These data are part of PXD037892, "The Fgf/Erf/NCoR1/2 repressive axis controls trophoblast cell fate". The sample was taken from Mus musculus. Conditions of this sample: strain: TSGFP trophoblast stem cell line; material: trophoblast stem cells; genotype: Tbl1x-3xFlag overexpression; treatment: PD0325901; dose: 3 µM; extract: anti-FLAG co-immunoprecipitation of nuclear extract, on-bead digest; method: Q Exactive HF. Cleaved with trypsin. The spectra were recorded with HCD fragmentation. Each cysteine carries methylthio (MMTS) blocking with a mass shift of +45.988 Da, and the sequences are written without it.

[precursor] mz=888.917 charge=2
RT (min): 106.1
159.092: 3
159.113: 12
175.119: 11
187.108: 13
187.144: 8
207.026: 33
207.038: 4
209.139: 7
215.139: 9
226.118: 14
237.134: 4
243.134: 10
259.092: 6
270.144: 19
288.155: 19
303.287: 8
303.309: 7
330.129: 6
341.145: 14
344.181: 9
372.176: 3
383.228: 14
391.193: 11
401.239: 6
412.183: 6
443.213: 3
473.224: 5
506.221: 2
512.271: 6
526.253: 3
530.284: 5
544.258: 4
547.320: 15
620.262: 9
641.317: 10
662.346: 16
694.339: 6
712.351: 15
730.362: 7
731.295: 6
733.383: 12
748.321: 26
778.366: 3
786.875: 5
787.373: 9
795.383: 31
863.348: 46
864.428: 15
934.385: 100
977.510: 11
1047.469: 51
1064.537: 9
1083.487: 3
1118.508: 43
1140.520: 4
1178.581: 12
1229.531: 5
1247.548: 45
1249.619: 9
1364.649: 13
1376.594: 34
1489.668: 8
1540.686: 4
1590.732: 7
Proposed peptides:
* SVTLEEAIADQNDSER [99%]
PTMs: none
Molecular formula: C71H117N21O32
Explained intensity: 68%
Bonds covered: 13 of 15
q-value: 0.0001
Taxon: Mus musculus
Measured neutral mass: 1775.819 Da
Order taken from the database: S1-V2, S14-E15
Annotation: 175.119 = y1 +R, 391.193 = y3 +SE, 506.221 = y4 +D, 620.262 = y5 +N, 748.321 = y6 +Q, 863.348 = y7 +D, 934.385 = y8 +A, 1047.469 = y9 +I, 1118.508 = y10 +A, 1247.548 = y11 +E, 1376.594 = y12 +E, 1489.668 = y13 +L, 1590.732 = y14 +T, 187.108 = b2 +SV, 288.155 = b3 +T, 401.239 = b4 +L, 530.284 = b5 +E, 730.362 = b7 +EA, 731.295 = y6-NH3, 1229.531 = y11-H2O, 270.144 = b3-H2O, 383.228 = b4-H2O, 512.271 = b5-H2O, 641.317 = b6-H2O, 712.351 = b7-H2O, 159.113 = a2, 187.144 = internal TL-CO, 215.139 = internal TL, 243.134 = internal LE, 259.092 = internal EE, 330.129 = internal EEA, 344.181 = internal TLE, 372.176 = internal LEE, 443.213 = internal LEEA, 473.224 = internal TLEE